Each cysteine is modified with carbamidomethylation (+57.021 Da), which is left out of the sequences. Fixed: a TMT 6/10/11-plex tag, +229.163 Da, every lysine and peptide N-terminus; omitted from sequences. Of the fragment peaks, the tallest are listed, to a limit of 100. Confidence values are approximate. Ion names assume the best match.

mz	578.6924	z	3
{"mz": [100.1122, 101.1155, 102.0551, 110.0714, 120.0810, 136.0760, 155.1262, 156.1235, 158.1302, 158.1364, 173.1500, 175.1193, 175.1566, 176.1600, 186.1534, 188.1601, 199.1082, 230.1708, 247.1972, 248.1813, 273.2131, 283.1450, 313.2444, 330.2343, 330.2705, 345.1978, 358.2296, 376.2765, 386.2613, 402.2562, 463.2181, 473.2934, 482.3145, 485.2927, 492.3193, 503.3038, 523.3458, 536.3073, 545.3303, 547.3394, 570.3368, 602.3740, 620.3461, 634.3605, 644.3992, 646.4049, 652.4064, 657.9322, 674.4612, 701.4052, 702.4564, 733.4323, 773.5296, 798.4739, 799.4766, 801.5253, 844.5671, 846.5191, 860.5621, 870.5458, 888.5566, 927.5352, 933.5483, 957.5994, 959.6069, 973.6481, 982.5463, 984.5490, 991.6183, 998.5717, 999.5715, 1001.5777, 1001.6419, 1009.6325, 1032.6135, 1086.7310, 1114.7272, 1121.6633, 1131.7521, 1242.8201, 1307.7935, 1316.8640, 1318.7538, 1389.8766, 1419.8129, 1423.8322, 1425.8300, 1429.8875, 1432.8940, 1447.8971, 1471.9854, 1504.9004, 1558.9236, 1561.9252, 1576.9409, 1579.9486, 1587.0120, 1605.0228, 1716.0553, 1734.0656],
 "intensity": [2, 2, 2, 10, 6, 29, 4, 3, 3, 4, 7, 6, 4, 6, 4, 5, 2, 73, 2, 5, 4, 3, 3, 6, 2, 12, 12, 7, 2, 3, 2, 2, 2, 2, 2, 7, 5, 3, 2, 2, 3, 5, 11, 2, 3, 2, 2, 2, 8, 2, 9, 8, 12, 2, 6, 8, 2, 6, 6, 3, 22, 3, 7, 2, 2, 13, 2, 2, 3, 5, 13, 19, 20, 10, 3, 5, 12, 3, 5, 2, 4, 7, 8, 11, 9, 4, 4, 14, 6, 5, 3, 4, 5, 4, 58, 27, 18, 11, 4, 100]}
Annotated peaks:
y3 +KDE: 620.3461
y4 +I: 733.4323
y5 +L: 846.5191
y6 +S: 933.5483
y7 +V: 1032.6135
y8 +K: 1389.8766
b1 +D: 345.1978
b2 +K: 702.4564
b3 +V: 801.5253
b4 +S: 888.5566
b5 +L: 1001.6419
b6 +I: 1114.7272
b7 +K: 1471.9854
b8 +D: 1587.0120
b4-H2O: 870.5458
b5-H2O(2+): 492.3193
a2: 674.4612
a3: 773.5296
a4: 860.5621
a5: 973.6481
a6: 1086.7310
parent: 1734.0656
imm(E): 102.0551
whole tag: 230.1708
Peptide: DKVSLIKDE [99%]
Elemental formula: C69[13C]12H139N14[15N]3O23 | Theoretical neutral mass: 1733.0543 Da | Error: +0.6 ppm | Bond coverage: 8 of 8 | Organism: Homo sapiens | Measured neutral mass: 1733.055 Da | Order not shown by the fragments: none

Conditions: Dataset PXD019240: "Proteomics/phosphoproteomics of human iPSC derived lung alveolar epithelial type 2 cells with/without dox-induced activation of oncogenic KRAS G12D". Source species: Homo sapiens. The sample: strain: iPSC line with NKX2-1 GFP and SFTPC tdTomato reporters; material: iPSC-derived alveolar epithelial type 2 cells; genotype: doxycycline-inducible KRAS G12D in AAVS1; extract: whole proteome; tmt mix: doxycycline vs vehicle. Peptides were generated by digestion with trypsin. Run on Q Exactive HF-X. The peak lists were processed by MaxQuant, which moves fragments of known charge to their 1+ m/z.